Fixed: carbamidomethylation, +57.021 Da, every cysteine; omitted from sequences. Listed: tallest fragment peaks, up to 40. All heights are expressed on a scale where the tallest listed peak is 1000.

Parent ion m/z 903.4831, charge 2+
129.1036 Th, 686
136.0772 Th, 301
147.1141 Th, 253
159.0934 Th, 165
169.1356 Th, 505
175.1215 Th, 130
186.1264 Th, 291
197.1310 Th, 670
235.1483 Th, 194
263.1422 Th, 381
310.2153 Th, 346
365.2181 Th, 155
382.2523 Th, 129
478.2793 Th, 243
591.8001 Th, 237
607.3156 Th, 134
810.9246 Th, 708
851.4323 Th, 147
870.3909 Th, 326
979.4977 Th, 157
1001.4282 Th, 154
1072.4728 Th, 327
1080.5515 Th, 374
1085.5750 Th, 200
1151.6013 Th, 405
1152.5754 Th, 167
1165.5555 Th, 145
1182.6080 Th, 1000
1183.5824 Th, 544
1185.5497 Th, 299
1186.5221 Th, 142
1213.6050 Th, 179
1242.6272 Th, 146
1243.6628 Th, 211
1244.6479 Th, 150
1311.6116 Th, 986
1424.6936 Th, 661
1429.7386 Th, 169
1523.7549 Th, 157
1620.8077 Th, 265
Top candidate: GKPVICATQMLESMIK
Conf.: 0.99
Calculated mass: 1804.9249 Da; Intensity explained: 66%; Cleavages seen: 11 of 15; Protein's organism: Homo sapiens; Observed mass: 1804.952 Da
Peak identities: 147.1141 (y1+), 478.2793 (y4+), 607.3156 (y5+), 851.4323 (y7+), 979.4977 (y8+), 1080.5515 (y9+), 1151.6013 (y10+), 1311.6116 (y11+), 1424.6936 (y12+), 1523.7549 (y13+), 1620.8077 (y14+), 810.9246 (y14++), 186.1264 (b2+), 382.2523 (b4+), 129.1036 (y1-H2O+), 365.2181 (b4-NH3+), 1182.6080 (b11-NH3+), 591.8001 (b11-NH3++), 169.1356 (int(PV-CO)), 197.1310 (int(PV)), 310.2153 (int(PVI))

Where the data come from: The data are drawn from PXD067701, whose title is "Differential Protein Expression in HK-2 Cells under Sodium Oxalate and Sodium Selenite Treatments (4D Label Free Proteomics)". Derived from Homo sapiens. The sample: strain: HK-2; material: cells. Digest: trypsin. Data were collected with HCD fragmentation on Q Exactive.